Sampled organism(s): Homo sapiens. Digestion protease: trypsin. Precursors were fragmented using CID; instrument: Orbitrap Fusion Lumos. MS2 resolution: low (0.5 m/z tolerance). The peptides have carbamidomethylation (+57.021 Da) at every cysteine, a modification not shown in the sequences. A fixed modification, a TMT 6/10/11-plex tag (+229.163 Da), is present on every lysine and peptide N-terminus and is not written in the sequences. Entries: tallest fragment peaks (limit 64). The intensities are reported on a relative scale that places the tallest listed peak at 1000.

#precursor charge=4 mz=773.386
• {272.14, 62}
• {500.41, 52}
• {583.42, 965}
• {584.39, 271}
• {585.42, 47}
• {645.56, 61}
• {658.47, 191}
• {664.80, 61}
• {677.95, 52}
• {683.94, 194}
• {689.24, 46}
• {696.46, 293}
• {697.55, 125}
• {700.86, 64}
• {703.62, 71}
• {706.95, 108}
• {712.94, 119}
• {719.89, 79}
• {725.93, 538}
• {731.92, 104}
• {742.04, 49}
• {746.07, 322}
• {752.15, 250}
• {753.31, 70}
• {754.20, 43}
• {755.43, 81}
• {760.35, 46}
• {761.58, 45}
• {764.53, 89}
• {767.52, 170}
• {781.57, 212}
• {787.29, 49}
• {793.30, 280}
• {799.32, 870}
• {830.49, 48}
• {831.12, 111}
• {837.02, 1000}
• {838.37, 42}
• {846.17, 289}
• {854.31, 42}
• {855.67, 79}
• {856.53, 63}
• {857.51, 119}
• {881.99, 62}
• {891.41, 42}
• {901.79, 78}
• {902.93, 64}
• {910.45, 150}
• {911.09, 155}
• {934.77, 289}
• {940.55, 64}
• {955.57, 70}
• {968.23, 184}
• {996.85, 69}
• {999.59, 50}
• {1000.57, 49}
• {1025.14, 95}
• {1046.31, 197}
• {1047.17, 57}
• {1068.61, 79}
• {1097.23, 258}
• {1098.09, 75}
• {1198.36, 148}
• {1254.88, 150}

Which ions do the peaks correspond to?
272.14 [y2], 583.42 [y5], 584.39 [y5 13C], 696.46 [y6], 697.55 [y6 13C], 700.86 [y14++], 746.07 [b11++], 767.52 [y7], 781.57 [b12++], 837.02 [b13-H2O++], 846.17 [b13++], 910.45 [b14++], 955.57 [y9], 968.23 [b15++], 1025.14 [b17++], 1068.61 [b18++], 1097.23 [b19++], 1198.36 [b21++], 1254.88 [b22++]

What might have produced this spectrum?
- VGLFAEMTHFQAEEDGGSGMALPTLPR (99%)

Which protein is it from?
Rho guanine nucleotide exchange factor 2 (ARHGEF2, Q92974), residues 612 to 638.

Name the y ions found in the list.
y2, y5, y6, y7, y9 and y14.

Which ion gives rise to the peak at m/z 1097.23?
You are looking at b19++ at m/z 1097.23, which corresponds to the first 19 residues (VGLFAEMTHFQAEEDGGSG), charge 2+.